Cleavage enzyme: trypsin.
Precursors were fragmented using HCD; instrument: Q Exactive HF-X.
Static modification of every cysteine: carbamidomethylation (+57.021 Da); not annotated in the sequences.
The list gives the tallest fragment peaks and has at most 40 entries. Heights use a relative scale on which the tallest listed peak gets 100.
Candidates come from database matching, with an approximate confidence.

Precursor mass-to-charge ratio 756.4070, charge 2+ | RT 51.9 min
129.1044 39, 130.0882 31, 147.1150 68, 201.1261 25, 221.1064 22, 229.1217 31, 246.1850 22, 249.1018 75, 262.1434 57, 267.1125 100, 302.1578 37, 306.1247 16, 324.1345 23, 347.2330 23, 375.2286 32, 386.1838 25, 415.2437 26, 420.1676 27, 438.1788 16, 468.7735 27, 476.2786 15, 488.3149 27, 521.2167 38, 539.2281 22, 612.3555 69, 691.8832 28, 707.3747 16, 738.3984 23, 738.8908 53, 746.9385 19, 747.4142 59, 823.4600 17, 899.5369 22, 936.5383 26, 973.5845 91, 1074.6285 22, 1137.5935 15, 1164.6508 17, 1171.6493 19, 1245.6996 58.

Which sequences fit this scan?
EHGNTPFGALLIDK, probability 99%

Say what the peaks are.
267.1125  b2
973.5845  y9
249.1018  b2-H2O
147.1150  y1
1245.6996  y12
262.1434  y2
129.1044  y1-H2O
521.2167  b5-H2O
375.2286  y3
229.1217  internal ID
130.0882  y1-NH3
691.8832  y13 2+
420.1676  b4-H2O
488.3149  y4
201.1261  internal ID-CO
324.1345  b3
1074.6285  y10
539.2281  b5
1171.6493  y11-NH3
438.1788  b4
306.1247  b3-H2O
1137.5935  b11
Probably co-isolated: RNDLIPNLVETVK, 2+, precursor 755.95. Ions: y2 246.1850, y3 347.2330, b3 386.1838, y4 476.2786, b5 612.3555, y8 899.5369, b8 936.5383, b10 1164.6508